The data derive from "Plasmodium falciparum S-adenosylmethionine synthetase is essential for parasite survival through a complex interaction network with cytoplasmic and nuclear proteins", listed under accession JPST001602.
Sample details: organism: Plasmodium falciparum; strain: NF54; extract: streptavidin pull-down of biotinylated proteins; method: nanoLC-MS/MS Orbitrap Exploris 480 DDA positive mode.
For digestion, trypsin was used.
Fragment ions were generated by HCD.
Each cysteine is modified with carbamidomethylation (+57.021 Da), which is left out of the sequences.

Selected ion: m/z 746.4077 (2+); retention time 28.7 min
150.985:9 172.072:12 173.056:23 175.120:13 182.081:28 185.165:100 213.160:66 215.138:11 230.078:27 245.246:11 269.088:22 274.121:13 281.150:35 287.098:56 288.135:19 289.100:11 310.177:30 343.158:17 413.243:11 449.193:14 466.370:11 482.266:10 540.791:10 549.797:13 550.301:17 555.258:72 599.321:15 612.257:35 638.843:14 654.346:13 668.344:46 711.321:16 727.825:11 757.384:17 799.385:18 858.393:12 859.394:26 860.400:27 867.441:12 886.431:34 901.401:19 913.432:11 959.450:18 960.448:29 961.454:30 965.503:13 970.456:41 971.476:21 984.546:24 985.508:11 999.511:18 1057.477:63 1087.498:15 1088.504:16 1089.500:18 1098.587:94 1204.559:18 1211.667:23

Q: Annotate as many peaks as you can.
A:
182.081 → y1
281.150 → y2
213.160 → b2
413.243 → b4
984.546 → b9
1098.587 → b10
549.797 → b10++
1211.667 → b11
482.266 → b5-H2O
540.791 → b10-H2O++
185.165 → a2
550.301 → b10++ 13C

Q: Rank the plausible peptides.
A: {"LVEASLKENNIVY": "99%"}
Another precursor seems to contribute: DGNFSGNMIGGMYK, 2+, precursor 745.82. Ions: b2 173.056, b3 287.098, y2 310.177, y5 555.258, y6 668.344, y7 799.385, y8 913.432, y9 970.456, y11 1204.559